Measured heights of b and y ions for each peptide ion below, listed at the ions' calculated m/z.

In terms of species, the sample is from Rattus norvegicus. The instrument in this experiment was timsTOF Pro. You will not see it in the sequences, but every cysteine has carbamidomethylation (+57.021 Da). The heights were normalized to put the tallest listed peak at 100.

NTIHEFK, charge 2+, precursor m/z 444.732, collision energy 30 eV
(294.181, 100%) y2
(423.224, 38%) y3
(466.241, 94%) b4
(560.283, 78%) y4
(673.367, 81%) y5
(742.352, 94%) b6
(774.414, 35%) y6

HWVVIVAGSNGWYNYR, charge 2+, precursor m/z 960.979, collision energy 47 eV
(324.146, 60%) b2
(423.214, 100%) b3
(452.225, 30%) y3
(522.282, 79%) b4
(615.289, 25%) y4
(635.366, 57%) b5
(734.435, 62%) b6
(805.472, 21%) b7
(858.389, 33%) y6

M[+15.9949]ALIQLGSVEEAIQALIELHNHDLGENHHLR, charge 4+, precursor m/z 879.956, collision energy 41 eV
(332.164, 84%) b3
(445.248, 45%) b4
(488.260, 100%) y8^2
(573.307, 67%) b5
(614.302, 90%) y10^2
(686.391, 91%) b6
(743.412, 40%) b7
(830.444, 10%) b8
(860.917, 10%) y14^2
(917.459, 80%) y15^2
(974.001, 92%) y16^2
(1009.519, 67%) y17^2
(1073.549, 45%) y18^2
(1130.091, 74%) y19^2
(1230.130, 36%) y21^2
(1258.635, 55%) b12
(1294.652, 63%) y22^2
(1416.213, 27%) y25^2

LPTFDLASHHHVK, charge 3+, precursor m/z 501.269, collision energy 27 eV
(312.192, 15%) b3
(464.759, 9%) y8^2
(520.299, 41%) y4
(522.273, 51%) y9^2
(595.807, 68%) y10^2
(628.812, 52%) b11^2
(646.331, 77%) y11^2
(657.358, 35%) y5
(678.346, 70%) b12^2
(687.371, 38%) b6
(694.857, 100%) y12^2
(758.408, 8%) b7
(815.427, 8%) y7
(1119.558, 30%) b10

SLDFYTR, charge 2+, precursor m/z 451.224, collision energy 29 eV
(276.167, 19%) y2
(316.150, 27%) b3
(439.230, 80%) y3
(586.298, 32%) y4
(701.325, 100%) y5
(814.409, 17%) y6

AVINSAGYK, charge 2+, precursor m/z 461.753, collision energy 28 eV
(284.197, 32%) b3
(310.176, 17%) y2
(367.198, 22%) y3
(438.235, 10%) y4
(485.272, 33%) b5
(525.267, 47%) y5
(639.310, 100%) y6
(752.394, 39%) y7
(851.462, 21%) y8

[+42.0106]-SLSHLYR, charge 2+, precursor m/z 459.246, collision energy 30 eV
(330.166, 58%) b3
(338.182, 38%) y2
(451.266, 58%) y3
(467.225, 10%) b4
(580.309, 6%) b5
(588.325, 30%) y4
(675.357, 100%) y5
(788.441, 43%) y6

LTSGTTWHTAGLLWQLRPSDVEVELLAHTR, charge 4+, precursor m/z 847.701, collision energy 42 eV
(355.719, 100%) y6^2
(413.226, 75%) y3
(484.263, 35%) y4
(597.347, 84%) y5
(710.431, 53%) y6
(884.426, 28%) b8
(1025.047, 98%) y17^2
(1161.105, 88%) b21^2
(1166.642, 67%) y20^2
(1166.653, 63%) y10
(1225.627, 23%) b22^2
(1226.616, 48%) b12